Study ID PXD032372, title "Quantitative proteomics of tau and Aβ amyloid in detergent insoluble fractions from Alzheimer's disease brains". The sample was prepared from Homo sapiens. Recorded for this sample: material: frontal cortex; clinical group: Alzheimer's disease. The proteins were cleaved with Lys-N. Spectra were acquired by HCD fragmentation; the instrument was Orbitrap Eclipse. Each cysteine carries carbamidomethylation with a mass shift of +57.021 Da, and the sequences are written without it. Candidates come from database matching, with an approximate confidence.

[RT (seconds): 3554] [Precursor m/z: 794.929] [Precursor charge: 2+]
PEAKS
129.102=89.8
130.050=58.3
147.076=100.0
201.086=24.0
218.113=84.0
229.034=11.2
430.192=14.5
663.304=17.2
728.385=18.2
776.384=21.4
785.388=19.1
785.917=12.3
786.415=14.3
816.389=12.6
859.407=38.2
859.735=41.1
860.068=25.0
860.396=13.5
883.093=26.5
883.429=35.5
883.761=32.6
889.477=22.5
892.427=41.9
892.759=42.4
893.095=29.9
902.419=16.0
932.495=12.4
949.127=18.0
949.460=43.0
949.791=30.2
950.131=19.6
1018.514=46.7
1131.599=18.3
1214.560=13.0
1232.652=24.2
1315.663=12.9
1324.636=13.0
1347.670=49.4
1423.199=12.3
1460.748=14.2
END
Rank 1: KIDTIEIITDRQSG 0.99
Calculated mass: 1587.8468 Da
Matched intensity: 20%
Bond coverage: 8 of 13
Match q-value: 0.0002
Observed mass: 1587.843 Da
Order taken from the database: T9-G14
Peak labels:
y6: 663.304
y7: 776.384
y8: 889.477
y9: 1018.514
y10: 1131.599
y11: 1232.652
y12: 1347.670
y13: 1460.748
prec-H2O++: 785.917
prec-NH3++: 786.415